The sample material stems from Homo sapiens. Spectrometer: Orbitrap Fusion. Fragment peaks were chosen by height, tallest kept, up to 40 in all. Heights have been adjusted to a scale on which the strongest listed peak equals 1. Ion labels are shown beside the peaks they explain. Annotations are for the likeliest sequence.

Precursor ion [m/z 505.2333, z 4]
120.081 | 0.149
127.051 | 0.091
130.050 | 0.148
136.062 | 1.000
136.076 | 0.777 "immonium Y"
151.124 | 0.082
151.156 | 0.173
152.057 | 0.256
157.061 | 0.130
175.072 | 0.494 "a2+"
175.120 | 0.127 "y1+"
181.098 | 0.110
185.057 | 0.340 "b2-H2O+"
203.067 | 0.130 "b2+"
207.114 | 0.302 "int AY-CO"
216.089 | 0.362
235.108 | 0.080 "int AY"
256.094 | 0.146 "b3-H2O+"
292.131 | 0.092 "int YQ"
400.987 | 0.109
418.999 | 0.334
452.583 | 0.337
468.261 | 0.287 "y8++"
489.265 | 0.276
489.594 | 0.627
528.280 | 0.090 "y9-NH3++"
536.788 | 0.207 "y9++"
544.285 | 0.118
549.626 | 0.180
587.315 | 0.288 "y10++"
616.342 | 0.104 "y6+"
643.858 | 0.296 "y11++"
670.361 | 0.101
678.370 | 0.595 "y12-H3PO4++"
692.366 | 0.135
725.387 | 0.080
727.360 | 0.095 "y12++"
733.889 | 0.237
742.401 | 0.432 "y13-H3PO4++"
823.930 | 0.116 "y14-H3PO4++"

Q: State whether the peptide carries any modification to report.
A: Reportable modification: yes; phosphorylation on S6.

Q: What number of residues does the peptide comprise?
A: The peptide has 17 residues.

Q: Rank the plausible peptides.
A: DSAYQS(ph)ITHYRPVSASR
Probability correct: 98%

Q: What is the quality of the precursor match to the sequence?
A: Using the theoretical m/z of 505.2336, one obtains an error of -0.7 ppm.

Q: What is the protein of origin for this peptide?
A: Emerin (EMD, P50402), residues 158 to 174.

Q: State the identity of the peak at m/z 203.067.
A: The peak at m/z 203.067 comes from b2+, that is, the first 2 residues (DS), charge 1+.

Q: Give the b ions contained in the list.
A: b2.